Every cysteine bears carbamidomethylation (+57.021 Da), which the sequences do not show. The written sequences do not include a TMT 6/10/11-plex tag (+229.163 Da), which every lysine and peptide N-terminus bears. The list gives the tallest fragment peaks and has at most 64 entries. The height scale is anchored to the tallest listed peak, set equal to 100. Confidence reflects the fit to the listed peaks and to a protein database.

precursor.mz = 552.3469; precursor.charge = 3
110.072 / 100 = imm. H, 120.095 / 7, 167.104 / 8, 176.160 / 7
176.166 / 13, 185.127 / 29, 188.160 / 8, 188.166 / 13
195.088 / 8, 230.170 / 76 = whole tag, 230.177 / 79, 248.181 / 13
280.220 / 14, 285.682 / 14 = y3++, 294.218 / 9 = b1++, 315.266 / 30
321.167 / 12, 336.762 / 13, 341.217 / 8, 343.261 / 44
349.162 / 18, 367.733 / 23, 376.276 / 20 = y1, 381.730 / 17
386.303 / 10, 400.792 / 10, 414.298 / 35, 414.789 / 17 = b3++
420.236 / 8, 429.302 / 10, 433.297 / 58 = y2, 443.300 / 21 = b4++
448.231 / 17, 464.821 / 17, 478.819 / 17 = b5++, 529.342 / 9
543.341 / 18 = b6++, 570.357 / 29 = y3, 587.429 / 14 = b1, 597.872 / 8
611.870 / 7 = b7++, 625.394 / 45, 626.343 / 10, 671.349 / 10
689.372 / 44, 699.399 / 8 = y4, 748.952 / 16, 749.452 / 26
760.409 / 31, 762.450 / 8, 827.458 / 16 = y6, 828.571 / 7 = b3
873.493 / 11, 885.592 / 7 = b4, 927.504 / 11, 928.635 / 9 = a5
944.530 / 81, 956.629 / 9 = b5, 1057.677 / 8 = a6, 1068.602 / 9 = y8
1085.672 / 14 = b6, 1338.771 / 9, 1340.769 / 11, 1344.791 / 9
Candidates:
1. KLQGAEHGK (confidence 99%)
Modified residues: only the fixed ones; Molecular formula: C65[13C]12H130N17[15N]3O19; Calculated monoisotopic mass: 1654.0135 Da; Precursor mass error: +3.3 ppm; Explained intensity: 38%; Organism: Homo sapiens; Precursor neutral mass: 1654.019 Da; Order not shown by the fragments: L2-Q3

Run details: The sample material stems from Homo sapiens. Sample details: run type: fraction series; material: cells; fraction: 6. Digest: trypsin. MS instrument: Q Exactive HF | fragmentation: HCD.